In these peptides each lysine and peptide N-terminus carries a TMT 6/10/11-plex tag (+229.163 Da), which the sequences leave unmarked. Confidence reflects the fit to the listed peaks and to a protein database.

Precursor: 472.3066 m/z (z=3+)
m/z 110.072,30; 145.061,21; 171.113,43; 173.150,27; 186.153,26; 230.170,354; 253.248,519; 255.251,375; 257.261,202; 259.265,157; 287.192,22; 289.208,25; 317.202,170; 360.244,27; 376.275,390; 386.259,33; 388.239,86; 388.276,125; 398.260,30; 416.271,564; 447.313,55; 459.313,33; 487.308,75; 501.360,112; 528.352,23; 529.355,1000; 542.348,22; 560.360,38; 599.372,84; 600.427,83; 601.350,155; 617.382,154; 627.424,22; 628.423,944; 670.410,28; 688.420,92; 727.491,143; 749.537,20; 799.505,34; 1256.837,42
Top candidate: SLVVVAGSPK [70%]; or SVLVVAGSPK [30%]
Neutral mass: 1413.898 Da
Peak labels for the first candidate: internal GS at 145.061 | internal VA at 171.113 | tag ion at 230.170 | a1 at 289.208 | b1 at 317.202 | y1 at 376.275 | a3 at 501.360 | b3 at 529.355 | y3-H2O at 542.348 | y3 at 560.360 | y4-H2O at 599.372 | a4 at 600.427 | y4 at 617.382 | b4 at 628.423 | y5-H2O at 670.410 | y5 at 688.420 | b5 at 727.491

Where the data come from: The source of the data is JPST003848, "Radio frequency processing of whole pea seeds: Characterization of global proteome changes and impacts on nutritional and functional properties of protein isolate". Sample species: Lathyrus oleraceus subsp. oleraceus. The sample: material: seed protein isolate. enzyme=trypsin. Acquired on Q Exactive.